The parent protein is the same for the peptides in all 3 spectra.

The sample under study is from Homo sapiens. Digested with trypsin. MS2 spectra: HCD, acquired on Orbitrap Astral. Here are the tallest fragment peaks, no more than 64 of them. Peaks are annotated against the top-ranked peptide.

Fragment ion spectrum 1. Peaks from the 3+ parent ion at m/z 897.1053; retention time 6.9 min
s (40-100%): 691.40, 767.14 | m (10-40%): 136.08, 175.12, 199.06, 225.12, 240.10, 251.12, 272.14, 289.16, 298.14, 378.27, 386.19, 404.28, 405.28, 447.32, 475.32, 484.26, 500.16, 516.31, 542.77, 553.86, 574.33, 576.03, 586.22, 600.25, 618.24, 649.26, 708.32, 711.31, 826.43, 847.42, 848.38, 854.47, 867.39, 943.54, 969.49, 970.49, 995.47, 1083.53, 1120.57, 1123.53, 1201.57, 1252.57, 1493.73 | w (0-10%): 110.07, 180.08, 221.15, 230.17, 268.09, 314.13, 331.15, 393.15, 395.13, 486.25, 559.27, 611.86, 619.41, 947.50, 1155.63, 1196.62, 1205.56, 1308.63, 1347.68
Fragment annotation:
m/z 175.12: y1 +R
m/z 289.16: y2 +N
m/z 867.39: y7
m/z 1123.53: y9 +QQ
m/z 404.28: b1 +(+304.21)-V
m/z 475.32: b2 +A
m/z 691.40: b4 +TD
m/z 854.47: b5 +Y
m/z 969.49: b6 +D
m/z 1083.53: b7 +N
m/z 1196.62: b8 +I
m/z 272.14: y2-NH3
m/z 484.26: y4-H2O
m/z 1308.63: b9-NH3
m/z 447.32: a2
m/z 136.08: immonium Y
m/z 970.49: b6 iso1
Sequences that fit:
1. (+304.21)-VATDYDNIEIQQQYSDVNNR: near certain

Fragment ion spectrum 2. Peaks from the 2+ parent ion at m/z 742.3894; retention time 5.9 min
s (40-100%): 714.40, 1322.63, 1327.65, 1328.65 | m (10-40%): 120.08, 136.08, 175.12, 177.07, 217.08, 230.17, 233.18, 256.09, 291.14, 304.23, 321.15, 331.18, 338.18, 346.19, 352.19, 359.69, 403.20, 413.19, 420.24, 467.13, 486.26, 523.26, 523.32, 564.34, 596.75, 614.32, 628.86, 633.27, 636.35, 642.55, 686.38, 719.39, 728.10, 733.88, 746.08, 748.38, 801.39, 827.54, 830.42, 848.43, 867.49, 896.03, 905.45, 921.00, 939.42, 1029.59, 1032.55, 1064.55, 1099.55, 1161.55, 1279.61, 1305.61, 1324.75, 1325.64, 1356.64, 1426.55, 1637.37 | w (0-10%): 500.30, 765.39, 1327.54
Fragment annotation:
m/z 175.12: y1 +R
m/z 338.18: y2 +Y
m/z 523.26: y4 +AN
m/z 636.35: y5 +I
m/z 765.39: y6 +E
m/z 1064.55: y9 +VAE
m/z 420.24: b1 +(+304.21)-D
m/z 719.39: b4 +VAE
m/z 848.43: b5 +E
m/z 1032.55: b7 +IA
m/z 321.15: y2-NH3
m/z 748.38: y6-NH3
m/z 830.42: b5-H2O
m/z 733.88: prec-NH3++
m/z 136.08: immonium Y
Sequences that fit:
1. (+304.21)-DVAEEIANYR: near certain

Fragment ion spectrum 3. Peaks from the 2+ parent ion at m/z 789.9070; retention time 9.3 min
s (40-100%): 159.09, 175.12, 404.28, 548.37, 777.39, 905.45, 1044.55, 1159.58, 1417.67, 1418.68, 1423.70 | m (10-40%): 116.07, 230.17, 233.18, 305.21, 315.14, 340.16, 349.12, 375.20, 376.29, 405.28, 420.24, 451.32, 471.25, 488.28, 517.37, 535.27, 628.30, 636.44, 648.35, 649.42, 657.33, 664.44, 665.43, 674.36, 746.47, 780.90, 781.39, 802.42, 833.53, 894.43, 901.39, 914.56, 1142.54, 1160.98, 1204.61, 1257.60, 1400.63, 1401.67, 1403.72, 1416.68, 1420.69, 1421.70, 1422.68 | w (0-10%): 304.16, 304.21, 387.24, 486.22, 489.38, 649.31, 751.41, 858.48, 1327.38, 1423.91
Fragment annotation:
m/z 175.12: y1 +R
m/z 304.16: y2 +E
m/z 375.20: y3 +A
m/z 488.28: y4 +I
m/z 674.36: y5 +W
m/z 802.42: y6 +Q
m/z 1044.55: y8 +LE
m/z 1159.58: y9 +D
m/z 420.24: b1 +(+304.21)-D
m/z 535.27: b2 +D
m/z 648.35: b3 +L
m/z 777.39: b4 +E
m/z 905.45: b5 +Q
m/z 1204.61: b7 +WI
m/z 471.25: y4-NH3
m/z 657.33: y5-NH3
m/z 1142.54: y9-NH3
m/z 780.90: prec-H2O++
m/z 781.39: prec-NH3++
m/z 486.22: internal DLEQ
m/z 159.09: immonium W
m/z 305.21: cleaved tag
Sequences that fit:
1. (+304.21)-DDLEQWIAER: near certain

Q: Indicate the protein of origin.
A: Spectrin beta chain, non-erythrocytic 1 (SPTBN1, Q01082).